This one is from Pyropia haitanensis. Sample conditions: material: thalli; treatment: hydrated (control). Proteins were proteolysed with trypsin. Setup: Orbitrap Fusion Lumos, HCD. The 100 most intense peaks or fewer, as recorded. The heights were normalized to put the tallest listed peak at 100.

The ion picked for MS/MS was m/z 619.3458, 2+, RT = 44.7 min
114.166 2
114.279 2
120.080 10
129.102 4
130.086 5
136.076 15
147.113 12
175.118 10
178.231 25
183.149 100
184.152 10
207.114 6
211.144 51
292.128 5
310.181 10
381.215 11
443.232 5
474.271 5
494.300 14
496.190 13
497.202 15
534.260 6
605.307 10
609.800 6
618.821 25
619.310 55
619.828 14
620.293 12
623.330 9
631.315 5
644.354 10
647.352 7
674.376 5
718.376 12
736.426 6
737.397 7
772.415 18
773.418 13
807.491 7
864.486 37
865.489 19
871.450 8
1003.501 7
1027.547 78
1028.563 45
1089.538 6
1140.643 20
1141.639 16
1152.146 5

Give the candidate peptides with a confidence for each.
PLYGAIELAYK
Reliability: very high, 99%

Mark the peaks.
y1-H2O at 129.102 | y1-NH3 at 130.086 | imm(Y) at 136.076 | y1 at 147.113 | a2 at 183.149 | a2 iso1 at 184.152 | b2 at 211.144 | int(YGA) at 292.128 | y2 at 310.181 | y3 at 381.215 | y4 at 494.300 | y5 at 623.330 | y6 at 736.426 | y8 at 864.486 | y8 iso1 at 865.489 | y9 at 1027.547 | y10 at 1140.643 | y10 iso1 at 1141.639